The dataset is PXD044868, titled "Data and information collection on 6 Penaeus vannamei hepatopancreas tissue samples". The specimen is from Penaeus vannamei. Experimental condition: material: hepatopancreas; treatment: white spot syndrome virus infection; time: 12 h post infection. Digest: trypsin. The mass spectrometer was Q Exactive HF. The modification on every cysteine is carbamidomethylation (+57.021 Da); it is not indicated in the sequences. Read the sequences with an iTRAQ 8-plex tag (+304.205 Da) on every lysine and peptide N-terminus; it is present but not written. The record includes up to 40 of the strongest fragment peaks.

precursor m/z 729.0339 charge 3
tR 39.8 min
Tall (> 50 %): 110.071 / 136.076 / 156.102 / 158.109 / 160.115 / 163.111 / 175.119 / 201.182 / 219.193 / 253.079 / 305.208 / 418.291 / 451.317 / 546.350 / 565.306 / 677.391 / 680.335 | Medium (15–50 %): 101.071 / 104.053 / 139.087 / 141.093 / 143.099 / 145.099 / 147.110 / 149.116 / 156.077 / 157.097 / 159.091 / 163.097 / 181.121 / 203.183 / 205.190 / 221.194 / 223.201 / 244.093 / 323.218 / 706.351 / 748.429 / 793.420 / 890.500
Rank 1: LQMAQSDAN(deam)QIN(deam)NLYR, outside chance, 35% / LQMAQSDANQIN(deam)NLYR isolated at M+1, outside chance, 25% / LQMAQSDANQ(deam)IN(deam)NLYR, outside chance, 20% / LQMAQ(deam)SDANQIN(deam)NLYR, outside chance, 10%
Peak assignments for the first candidate:
175.119 → y1
565.306 → y4
680.335 → y5
793.420 → y6
418.291 → b1
546.350 → b2
677.391 → b3
748.429 → b4
101.071 → Q immonium
104.053 → M immonium
136.076 → Y immonium